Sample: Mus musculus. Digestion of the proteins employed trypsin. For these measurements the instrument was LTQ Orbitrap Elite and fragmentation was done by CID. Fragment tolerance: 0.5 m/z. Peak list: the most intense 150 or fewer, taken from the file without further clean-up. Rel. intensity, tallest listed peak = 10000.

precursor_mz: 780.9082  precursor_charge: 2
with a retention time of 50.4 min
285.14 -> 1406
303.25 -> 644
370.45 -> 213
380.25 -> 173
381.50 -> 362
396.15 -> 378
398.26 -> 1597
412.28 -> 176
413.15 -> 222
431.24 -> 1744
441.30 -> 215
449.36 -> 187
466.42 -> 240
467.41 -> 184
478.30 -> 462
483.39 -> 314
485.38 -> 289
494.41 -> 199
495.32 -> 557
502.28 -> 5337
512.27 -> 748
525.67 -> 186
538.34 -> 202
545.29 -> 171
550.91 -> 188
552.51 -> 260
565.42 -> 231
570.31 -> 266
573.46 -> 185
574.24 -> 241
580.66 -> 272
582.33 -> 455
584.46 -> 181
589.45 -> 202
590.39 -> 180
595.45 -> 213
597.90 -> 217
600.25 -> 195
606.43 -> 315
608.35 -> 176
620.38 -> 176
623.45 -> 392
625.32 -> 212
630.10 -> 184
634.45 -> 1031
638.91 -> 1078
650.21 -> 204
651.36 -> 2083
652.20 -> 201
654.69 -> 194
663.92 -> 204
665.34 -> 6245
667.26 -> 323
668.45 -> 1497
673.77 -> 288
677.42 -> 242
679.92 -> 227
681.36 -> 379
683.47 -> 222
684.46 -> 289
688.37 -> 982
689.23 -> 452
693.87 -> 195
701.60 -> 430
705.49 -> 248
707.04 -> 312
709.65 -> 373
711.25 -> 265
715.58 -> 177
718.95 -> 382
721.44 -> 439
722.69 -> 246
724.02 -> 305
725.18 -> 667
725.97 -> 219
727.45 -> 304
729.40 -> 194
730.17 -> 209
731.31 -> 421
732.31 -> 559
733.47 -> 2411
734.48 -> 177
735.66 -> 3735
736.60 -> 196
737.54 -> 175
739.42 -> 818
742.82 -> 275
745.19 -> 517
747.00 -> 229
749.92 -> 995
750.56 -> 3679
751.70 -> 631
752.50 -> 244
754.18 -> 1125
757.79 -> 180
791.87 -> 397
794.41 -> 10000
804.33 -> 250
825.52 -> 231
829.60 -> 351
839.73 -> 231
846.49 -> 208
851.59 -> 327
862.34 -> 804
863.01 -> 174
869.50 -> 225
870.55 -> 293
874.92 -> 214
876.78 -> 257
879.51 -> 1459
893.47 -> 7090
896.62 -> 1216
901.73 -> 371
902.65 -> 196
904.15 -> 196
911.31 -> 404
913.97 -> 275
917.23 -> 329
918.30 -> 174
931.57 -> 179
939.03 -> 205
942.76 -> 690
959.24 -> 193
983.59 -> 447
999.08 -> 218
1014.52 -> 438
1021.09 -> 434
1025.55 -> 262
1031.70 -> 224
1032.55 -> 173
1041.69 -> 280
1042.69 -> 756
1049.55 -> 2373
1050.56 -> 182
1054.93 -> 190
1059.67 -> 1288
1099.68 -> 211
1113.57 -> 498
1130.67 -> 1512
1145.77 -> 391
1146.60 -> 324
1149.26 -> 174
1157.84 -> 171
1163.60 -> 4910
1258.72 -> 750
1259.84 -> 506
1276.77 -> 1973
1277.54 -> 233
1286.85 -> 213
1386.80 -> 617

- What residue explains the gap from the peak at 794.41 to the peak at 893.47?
  Gap: 99.06 | Match: valine (V) | Residue mass: 99.07

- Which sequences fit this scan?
  ANVLNK[Formyl]VEYAQQR, highly likely, 90%

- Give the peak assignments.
  m/z 285.14: b3
m/z 303.25: y2
m/z 398.26: b4
m/z 431.24: y3
m/z 495.32: b5-NH3
m/z 502.28: y4
m/z 512.27: b5
m/z 638.91: y10++
m/z 651.36: b6-NH3
m/z 652.20: b6-NH3 isotope
m/z 665.34: y5
m/z 668.45: b6
m/z 688.37: y11++
m/z 739.42: a7
m/z 794.41: y6
m/z 879.51: b8-NH3
m/z 893.47: y7
m/z 896.62: b8
m/z 1049.55: y8
m/z 1050.56: y8 isotope
m/z 1059.67: b9
m/z 1113.57: b10-NH3
m/z 1130.67: b10
m/z 1163.60: y9
m/z 1276.77: y10
m/z 1386.80: b12

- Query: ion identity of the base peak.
  The peak at m/z 794.41 is the ion y6, which here means the last 6 residues (EYAQQR), charge 1+.

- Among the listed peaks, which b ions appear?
  b3, b4, b5, b6, b8, b9, b10 and b12.

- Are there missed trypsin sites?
  No.